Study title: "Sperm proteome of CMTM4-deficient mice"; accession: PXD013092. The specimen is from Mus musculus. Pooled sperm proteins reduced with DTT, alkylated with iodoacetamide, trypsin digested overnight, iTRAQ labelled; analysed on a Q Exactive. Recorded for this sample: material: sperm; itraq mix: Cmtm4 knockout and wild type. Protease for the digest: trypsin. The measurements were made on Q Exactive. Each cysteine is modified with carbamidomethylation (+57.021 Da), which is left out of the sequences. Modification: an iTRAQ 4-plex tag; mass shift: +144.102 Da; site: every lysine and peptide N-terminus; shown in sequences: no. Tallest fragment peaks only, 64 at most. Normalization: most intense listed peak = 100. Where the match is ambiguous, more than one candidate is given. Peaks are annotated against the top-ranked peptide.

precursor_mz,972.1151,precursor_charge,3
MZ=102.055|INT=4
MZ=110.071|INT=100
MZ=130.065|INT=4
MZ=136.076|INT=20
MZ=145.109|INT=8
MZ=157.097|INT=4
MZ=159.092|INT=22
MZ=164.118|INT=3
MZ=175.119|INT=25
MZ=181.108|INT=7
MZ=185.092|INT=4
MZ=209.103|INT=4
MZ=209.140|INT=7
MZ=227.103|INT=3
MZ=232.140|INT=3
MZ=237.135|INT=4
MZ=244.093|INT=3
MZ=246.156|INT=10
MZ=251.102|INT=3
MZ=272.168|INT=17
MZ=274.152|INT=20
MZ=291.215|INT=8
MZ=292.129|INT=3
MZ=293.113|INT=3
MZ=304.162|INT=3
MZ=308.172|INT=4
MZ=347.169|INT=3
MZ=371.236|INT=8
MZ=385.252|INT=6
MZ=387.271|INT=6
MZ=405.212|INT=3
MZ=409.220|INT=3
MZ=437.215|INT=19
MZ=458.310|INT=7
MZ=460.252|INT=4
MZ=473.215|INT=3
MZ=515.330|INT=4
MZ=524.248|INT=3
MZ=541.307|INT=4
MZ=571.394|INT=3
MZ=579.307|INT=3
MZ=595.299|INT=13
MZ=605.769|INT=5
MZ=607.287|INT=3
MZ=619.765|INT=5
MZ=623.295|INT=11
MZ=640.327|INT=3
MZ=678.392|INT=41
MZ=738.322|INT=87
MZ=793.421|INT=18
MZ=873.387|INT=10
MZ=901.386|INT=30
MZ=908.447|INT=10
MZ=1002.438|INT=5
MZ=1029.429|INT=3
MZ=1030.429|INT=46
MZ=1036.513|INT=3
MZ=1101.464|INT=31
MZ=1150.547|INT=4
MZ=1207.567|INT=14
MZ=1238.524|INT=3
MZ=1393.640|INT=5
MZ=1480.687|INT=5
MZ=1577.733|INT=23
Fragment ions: {"y1": 175.119, "y3": 387.271, "y4": 515.330, "y5": 678.392, "y6": 793.421, "y7": 908.447, "y8": 1036.513, "y9": 1150.547, "y10": 1207.567, "y11": 1393.640, "y12": 1480.687, "y13": 1577.733, "b1": 274.152, "b2": 437.215, "b3": 623.295, "b4": 738.322, "b5": 901.386, "b6": 1030.429, "b7": 1101.464, "b8": 1238.524, "b8^2+": 619.765, "a1": 246.156, "a2": 409.220, "a3": 595.299, "a5": 873.387, "a6": 1002.438, "int. PS-28": 157.097, "int. AH-28": 181.108, "int. PS": 185.092, "int. AH": 209.103, "int. HV-28": 209.140, "int. HV": 237.135, "int. QD": 244.093, "int. YQ": 292.129, "int. YE": 293.113, "int. AHV": 308.172, "int. YQL": 405.212, "imm. E": 102.055, "imm. H": 110.071, "imm. Y": 136.076, "imm. W": 159.092, "cleaved tag": 145.109}
Leading candidate: EYWDYEAHVPSWGNQDDYQLVR (very strong)
Modifications: only the fixed ones
Molecular formula: C130[13C]3H180N33[15N]O41
Backbone bonds with an ion: 20 of 21
Protein's organism: Mus musculus
Stretches of unproven order: L20-V21